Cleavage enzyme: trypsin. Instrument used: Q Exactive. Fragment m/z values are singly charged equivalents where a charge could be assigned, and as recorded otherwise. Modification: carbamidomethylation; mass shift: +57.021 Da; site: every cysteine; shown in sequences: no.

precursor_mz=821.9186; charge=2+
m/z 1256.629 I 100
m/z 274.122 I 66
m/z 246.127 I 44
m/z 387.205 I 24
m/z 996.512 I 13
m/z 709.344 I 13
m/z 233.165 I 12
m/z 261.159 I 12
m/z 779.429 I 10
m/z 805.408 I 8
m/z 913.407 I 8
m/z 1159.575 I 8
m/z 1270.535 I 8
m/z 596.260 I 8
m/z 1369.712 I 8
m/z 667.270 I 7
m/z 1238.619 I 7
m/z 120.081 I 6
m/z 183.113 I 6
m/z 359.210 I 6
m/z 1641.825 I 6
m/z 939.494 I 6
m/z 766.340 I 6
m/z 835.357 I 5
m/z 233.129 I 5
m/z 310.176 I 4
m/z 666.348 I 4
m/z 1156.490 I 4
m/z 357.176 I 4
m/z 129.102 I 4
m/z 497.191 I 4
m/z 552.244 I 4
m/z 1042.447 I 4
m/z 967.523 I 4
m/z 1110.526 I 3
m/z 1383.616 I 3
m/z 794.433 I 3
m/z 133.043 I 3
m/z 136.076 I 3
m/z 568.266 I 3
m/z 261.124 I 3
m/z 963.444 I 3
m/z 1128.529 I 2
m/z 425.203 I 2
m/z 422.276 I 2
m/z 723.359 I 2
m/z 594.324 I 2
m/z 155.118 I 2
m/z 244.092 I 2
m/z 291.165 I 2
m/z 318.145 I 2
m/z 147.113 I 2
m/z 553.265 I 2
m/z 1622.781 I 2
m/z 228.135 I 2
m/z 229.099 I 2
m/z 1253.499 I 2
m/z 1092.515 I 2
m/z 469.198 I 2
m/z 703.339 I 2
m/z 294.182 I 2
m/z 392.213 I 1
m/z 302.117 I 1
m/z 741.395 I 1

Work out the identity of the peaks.
120.081 imm F; 129.102 y1-H2O; 133.043 a1; 136.076 imm Y; 147.113 y1; 233.129 int. PY-CO; 246.127 a2; 261.124 int. PY; 274.122 b2; 294.182 y2; 318.145 int. PYG; 359.210 a3; 387.205 b3; 422.276 y3; 594.324 y5; 741.395 y6; 939.494 y8; 996.512 y9; 1159.575 y10; 1238.619 y11-H2O; 1256.629 y11; 1369.712 y12

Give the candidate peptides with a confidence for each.
CLIPYGPTFGDKFK [0.99]

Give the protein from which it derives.
Ferroptosis suppressor protein 1 (NEMVEDRAFT_v1g164994, A7S0N6), residues 16 to 29.

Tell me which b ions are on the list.
b2 and b3.

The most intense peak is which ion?
Ion: y11. m/z: 1256.629. Corresponds to the last 11 residues (PYGPTFGDKFK), charge 1+.